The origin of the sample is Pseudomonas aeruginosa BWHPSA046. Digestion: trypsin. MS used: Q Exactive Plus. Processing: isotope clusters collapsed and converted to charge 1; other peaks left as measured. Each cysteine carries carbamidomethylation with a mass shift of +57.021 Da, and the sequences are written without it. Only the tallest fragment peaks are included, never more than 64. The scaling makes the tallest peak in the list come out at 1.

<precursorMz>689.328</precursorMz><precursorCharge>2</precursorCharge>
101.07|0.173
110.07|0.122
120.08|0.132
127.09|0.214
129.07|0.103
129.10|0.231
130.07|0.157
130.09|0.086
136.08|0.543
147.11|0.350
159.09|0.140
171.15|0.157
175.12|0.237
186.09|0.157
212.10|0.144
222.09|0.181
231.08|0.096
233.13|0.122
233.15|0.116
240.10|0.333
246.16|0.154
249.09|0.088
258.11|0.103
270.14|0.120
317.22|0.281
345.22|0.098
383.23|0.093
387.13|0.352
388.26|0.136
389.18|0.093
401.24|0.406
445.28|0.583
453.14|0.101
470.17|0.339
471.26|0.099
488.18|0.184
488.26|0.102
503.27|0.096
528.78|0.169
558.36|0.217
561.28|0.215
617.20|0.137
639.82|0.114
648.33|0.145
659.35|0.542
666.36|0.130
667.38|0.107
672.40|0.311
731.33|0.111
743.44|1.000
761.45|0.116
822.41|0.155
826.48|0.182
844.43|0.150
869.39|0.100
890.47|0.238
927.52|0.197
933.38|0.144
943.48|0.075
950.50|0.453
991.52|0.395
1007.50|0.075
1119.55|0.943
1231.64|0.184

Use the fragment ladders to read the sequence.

Taking the precursor at m/z 689.328 with its charge of 2+, we get a neutral mass of 1376.641 Da.

y series read C-terminus first; origin at water plus a proton (19.018):
y1 147.11: +128.09 = K
y3 317.22: +170.11 = a gap that could be A + V, or G + L/I
y4 388.26: +71.04 = A
y5 445.28: +57.02 = G
y6 558.36: +113.08 = L/I
y7 672.40: +114.04 = N
y8 743.44: +71.04 = A
y9 890.47: +147.03 = M(+15.99)
y10 991.52: +101.05 = T
Intact peptide (MH+) less the final y ion: 386.13 = an open gap

b series, read from the N-terminus, starting from a proton (1.007):
b(n) 240.10: +239.09 = an open gap
b(n) 387.13: +147.03 = M(+15.99)
b(n) 488.18: +101.05 = T
b(n) 933.38: +445.20 = an open gap

Sequence with mass gaps: [gap 239.09]M[Oxidation]TM[Oxidation]ANLGA[gap 170.11]K. Mass does not tell L from I, so L stands for either.

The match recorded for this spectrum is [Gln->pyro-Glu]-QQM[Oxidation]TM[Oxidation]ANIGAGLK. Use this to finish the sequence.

[Gln->pyro-Glu]-QQ accounts for the 239.09 gap (calc. 239.091).
GL accounts for the 170.11 gap (calc. 170.106).
Whole peptide: calculated 1376.643 Da, measured 1376.641.

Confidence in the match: high, 99%
Ions assigned: 101.07 Imm-Q | 129.07 internal GA | 129.10 y1-H2O | 130.09 y1-NH3 | 147.11 y1 | 186.09 internal AN | 212.10 a2 | 222.09 b2-H2O | 231.08 internal M[Oxidation]T-H2O | 240.10 b2 | 249.09 internal M[Oxidation]T | 317.22 y3 | 387.13 b3 | 388.26 y4 | 445.28 y5 | 470.17 b4-H2O | 488.18 b4 | 558.36 y6 | 617.20 b5-H2O | 672.40 y7 | 743.44 y8 | 826.48 y9-CH4SO | 890.47 y9 | 927.52 y10-CH4SO | 933.38 b8 | 991.52 y10